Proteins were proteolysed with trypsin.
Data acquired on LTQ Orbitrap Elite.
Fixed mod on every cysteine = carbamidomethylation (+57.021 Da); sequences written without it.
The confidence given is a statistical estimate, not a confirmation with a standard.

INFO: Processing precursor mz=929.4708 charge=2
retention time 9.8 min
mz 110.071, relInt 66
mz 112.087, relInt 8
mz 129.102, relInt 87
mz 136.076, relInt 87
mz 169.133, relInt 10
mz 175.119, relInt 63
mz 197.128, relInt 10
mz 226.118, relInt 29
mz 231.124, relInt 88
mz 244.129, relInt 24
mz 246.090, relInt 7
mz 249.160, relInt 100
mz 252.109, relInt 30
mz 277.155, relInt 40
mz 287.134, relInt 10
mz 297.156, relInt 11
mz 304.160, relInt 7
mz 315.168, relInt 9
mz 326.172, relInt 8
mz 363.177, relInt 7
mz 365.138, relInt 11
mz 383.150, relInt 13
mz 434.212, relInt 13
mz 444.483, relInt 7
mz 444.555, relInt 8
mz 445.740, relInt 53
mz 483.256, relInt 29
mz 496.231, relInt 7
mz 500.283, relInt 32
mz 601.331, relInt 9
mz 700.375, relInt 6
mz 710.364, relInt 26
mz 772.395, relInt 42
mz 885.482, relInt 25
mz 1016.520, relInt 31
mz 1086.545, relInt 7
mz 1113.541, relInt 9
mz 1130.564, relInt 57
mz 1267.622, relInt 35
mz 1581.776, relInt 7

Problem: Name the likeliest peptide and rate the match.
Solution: YIADKHNMIGNTPVER [99%]

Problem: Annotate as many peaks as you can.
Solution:
mz,ion
110.071,H immonium
112.087,R-NH3 immonium
136.076,Y immonium
169.133,PV-CO internal
175.119,y1
197.128,PV internal
244.129,DK internal
246.090,NM internal
249.160,a2
252.109,HN internal
277.155,b2
287.134,y2-NH3
304.160,y2
315.168,ADK internal
326.172,PVE internal
383.150,HNM internal
483.256,y4-NH3
496.231,HNMI internal
500.283,y4
601.331,y5
710.364,b6-H2O
772.395,y7
885.482,y8
1016.520,y9
1086.545,b9
1113.541,y10-NH3
1130.564,y10
1267.622,y11
1581.776,y14

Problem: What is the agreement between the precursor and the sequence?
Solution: The mass error is +3.6 ppm, as the calculated m/z is 929.4674.

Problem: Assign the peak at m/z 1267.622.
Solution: You are looking at y11 at m/z 1267.622, which corresponds to the last 11 residues (HNMIGNTPVER), charge 1+.